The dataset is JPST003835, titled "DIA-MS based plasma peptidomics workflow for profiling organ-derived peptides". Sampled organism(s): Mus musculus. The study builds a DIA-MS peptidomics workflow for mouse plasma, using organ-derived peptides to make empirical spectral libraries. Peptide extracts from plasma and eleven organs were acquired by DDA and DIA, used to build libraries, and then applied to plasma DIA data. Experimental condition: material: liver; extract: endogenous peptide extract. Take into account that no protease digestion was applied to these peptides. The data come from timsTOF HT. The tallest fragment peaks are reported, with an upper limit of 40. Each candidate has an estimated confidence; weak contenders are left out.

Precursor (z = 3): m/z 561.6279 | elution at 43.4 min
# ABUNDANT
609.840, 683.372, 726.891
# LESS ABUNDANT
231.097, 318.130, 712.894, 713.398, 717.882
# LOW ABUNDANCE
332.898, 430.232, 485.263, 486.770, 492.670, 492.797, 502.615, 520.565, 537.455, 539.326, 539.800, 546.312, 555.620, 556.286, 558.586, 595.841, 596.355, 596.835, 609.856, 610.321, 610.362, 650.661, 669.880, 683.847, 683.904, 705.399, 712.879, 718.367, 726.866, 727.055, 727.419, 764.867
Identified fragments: y2+ +PD 231.097, y3+ +S 318.130, b7++ 430.232, b8++ +L 486.770, b10++ +FV 609.840, b11++ +F 683.372, b12++ +S 726.891, b12-H2O++ 717.882, p-H2O+++ 555.620
Best match: RRPSTFNLFVFSPD
Match confidence: 90%
Competing matches: nothing close
Molecular formula: C78H115N21O21 | Calculated mass: 1681.8576 Da | Share of listed intensity explained: 63% | Bond coverage: 5 of 13 | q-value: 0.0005 | Organism: Mus musculus | Neutral mass: 1681.862 Da